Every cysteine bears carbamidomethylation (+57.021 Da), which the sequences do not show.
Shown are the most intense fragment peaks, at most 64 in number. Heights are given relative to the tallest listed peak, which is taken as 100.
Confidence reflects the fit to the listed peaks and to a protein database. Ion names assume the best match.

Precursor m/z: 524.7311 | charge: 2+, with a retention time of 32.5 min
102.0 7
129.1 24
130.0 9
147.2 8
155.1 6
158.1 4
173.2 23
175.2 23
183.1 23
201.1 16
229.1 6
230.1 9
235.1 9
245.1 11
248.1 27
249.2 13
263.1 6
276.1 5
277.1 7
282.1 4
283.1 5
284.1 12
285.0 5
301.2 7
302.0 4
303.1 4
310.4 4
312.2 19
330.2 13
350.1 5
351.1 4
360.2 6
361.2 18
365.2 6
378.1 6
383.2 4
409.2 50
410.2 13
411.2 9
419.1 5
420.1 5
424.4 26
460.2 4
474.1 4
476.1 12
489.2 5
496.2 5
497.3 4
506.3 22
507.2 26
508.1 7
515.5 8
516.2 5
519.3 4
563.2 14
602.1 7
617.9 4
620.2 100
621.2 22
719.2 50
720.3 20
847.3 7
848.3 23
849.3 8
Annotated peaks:
| m/z | ion |
|---|---|
| 175.2 | y1 |
| 361.2 | y3 |
| 476.1 | y4 |
| 563.2 | y5 |
| 282.1 | y5++ |
| 620.2 | y6 |
| 719.2 | y7 |
| 360.2 | y7++ |
| 848.3 | y8 |
| 460.2 | y9++ |
| 201.1 | b2 |
| 330.2 | b3 |
| 158.1 | y1-NH3 |
| 183.1 | b2-H2O |
| 312.2 | b3-H2O |
| 102.0 | a1 |
| 173.2 | a2 |
| 621.2 | y6 iso1 |
| 720.3 | y7 iso1 |
| 849.3 | y8 iso1 |
Rank 1: EAEVGSDGER
Estimated confidence: 99%
Calculated monoisotopic mass: 1047.4469 Da
Error: +0.7 ppm
Explained intensity: 49%
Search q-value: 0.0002
Protein: F-box only protein 10 (Fbxo10, Q7TQF2)
Protein positions: 333-342
Protein's organism: Mus musculus
Stretches of unproven order: G8-E9

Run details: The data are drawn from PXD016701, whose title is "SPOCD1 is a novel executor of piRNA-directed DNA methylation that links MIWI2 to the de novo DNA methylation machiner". Taxonomy: Mus musculus. Sample conditions: material: foetal testis; time: embryonic day 16.5; genotype: Spocd1 HA-tagged (Spocd1HA/+); treatment: benzonase; extract: anti-HA immunoprecipitation. The enzyme used for digestion was trypsin. The instrument was Orbitrap Fusion Lumos, and the fragmentation method was HCD. Fragment m/z values are accurate only to about 0.5.